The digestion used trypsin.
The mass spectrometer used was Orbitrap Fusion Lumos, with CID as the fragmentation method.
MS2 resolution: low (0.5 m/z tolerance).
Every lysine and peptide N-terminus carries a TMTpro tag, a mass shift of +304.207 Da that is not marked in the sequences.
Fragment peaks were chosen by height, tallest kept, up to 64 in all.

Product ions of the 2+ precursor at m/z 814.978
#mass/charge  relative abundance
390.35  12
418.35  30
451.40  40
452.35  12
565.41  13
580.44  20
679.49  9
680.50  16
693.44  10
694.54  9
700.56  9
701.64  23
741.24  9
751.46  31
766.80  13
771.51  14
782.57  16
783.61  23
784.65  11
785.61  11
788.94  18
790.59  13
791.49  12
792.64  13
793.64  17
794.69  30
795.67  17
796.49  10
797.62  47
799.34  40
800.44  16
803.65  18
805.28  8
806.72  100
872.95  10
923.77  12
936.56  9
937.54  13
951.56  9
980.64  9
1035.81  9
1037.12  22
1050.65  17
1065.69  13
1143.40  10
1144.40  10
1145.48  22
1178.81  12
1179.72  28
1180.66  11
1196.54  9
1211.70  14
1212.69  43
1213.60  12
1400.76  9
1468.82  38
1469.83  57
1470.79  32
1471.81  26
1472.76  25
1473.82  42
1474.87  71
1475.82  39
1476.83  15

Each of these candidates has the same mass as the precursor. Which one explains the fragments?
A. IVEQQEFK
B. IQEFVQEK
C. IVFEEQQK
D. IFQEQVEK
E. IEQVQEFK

Candidate D. The matched b and y ions number 4 for A, 5 for B, 6 for C, 9 for D and 4 for E.

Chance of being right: 0.95
Explained peaks:
- 390.35: a1
- 418.35: b1
- 451.40: y1
- 452.35: y1 iso1
- 565.41: b2
- 580.44: y2
- 679.49: y3
- 693.44: b3
- 790.59: y4-NH3
- 936.56: y5
- 1178.81: b7
- 1211.70: y7